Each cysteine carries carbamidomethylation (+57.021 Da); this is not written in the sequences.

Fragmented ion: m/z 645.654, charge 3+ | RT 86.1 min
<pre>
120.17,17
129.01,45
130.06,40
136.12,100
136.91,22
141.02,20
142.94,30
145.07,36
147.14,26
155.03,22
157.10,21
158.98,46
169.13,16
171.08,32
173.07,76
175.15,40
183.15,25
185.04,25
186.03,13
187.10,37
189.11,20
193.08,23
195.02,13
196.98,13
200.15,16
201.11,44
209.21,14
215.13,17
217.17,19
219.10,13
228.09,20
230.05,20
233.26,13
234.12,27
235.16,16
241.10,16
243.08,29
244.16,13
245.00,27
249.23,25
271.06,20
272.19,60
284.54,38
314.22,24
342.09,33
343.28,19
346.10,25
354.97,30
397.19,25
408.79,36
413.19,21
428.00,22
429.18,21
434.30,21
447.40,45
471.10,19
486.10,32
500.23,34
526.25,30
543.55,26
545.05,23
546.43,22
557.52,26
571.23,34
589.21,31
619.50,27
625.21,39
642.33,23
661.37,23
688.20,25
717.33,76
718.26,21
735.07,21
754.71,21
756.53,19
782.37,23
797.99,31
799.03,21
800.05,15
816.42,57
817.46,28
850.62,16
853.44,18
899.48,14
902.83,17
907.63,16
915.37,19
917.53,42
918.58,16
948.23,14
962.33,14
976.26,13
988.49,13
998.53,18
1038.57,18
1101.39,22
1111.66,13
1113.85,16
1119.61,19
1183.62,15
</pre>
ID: TATDEAVQMATVAAQAAASK
Conf.: 0.99
Chemical formula: C79H135N23O31S | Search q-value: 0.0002 | Protein match: Ribosomal silencing factor RsfS (rsfS, I7G5K3) | Residues: 2-21 | Taxon: Mycolicibacterium smegmatis | Residues the ladder does not order: T1-A2, T3-A6, A10-T11, A13-Q15
Matched peaks: 129.01 [y1-H2O]; 145.07 [a2]; 147.14 [y1]; 155.03 [b2-H2O]; 173.07 [b2]; 234.12 [y2]; 408.79 [y9++ or b8++]; 447.40 [y5]; 571.23 [b6-H2O]; 589.21 [b6]; 688.20 [b7]; 717.33 [y8]; 718.26 [y8 iso1]; 816.42 [y9]; 817.46 [y9 iso1]; 917.53 [y10 or y19++]; 988.49 [y11]; 1119.61 [y12]

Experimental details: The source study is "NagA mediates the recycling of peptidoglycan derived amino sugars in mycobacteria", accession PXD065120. The analysed material came from Mycolicibacterium smegmatis. The sample: material: whole cells; medium: Middlebrook 7H9; time: mid-exponential phase (OD600 0.8); genotype: nagA deletion mutant. Enzymatic digestion was performed using trypsin. Measured on Orbitrap Fusion. Expect fragment mass errors of up to 0.5 m/z.